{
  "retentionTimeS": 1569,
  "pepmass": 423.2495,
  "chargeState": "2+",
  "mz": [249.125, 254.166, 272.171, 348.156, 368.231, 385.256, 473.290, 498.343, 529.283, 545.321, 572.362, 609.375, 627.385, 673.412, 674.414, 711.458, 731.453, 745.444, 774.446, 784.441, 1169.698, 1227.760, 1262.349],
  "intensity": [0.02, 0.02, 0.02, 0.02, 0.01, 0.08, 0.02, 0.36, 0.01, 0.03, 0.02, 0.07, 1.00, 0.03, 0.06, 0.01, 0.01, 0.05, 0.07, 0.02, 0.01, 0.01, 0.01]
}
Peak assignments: 272.171 (y2) | 385.256 (y3) | 498.343 (y4) | 627.385 (y5) | 774.446 (y6) | 348.156 (b3) | 368.231 (y3-NH3) | 609.375 (y5-H2O)
Possible peptides:
- AFEIIPR, almost certain
Mods: none
Explained intensity: 83%
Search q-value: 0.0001
Residues the ladder does not order: P6-R7

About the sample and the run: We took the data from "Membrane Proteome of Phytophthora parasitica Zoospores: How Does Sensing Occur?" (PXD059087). This one is from Phytophthora nicotianae. Digestion of the proteins employed trypsin. These spectra were measured on timsTOF Pro.